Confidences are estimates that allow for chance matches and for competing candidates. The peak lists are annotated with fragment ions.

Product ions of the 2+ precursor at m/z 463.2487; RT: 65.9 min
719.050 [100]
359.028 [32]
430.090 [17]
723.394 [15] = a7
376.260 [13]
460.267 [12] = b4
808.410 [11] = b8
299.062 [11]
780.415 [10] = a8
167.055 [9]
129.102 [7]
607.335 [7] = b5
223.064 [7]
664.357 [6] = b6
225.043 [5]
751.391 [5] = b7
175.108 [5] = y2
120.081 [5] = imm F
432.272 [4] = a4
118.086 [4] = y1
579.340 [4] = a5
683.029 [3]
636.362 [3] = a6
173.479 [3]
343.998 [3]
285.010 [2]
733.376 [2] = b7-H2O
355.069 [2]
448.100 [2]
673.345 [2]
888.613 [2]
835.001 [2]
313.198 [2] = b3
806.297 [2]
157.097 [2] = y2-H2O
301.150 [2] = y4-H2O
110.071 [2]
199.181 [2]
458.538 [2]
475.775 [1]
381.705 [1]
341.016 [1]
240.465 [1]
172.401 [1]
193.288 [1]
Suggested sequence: RVGFFGSGV, 0.99
Intensity explained: 29%; Protein match: Phospholipase ABHD3 (ABHD3, Q8WU67); Stretches of unproven order: R1-G3

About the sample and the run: Biological source: Homo sapiens. The peptides under study were measured in the absence of a protease digestion step. The measurements were made on Orbitrap Fusion.